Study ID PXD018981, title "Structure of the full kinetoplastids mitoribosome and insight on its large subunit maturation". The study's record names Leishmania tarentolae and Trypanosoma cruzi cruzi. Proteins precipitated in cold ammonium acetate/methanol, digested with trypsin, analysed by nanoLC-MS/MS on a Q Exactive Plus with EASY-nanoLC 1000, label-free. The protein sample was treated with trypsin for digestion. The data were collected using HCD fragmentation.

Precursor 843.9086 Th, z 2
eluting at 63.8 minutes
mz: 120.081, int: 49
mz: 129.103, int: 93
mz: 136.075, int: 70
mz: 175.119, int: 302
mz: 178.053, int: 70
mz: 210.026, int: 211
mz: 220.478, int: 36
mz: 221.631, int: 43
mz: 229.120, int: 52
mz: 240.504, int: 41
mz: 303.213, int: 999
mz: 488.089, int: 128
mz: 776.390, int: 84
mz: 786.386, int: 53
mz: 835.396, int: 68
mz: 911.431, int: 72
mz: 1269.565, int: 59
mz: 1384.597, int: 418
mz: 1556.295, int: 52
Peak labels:
175.12: y1 +R
303.21: y2 +K
776.39: y7
786.39: y13++
229.12: b2 +DL
911.43: b7
1269.57: b11
1384.60: b12 +D
835.40: parent-NH3++
120.08: immonium F
136.08: immonium Y
Best candidate: DLYFRTDSEAADKR
Chance of being right: 0.90
Could also be: none
Modified residues: none
Calculated mass: 1685.8009 Da
Precursor error: +1.0 ppm
Bond coverage: 6 of 13
Measured neutral mass: 1685.803 Da
Stretches of unproven order: Y3-D7, S8-A11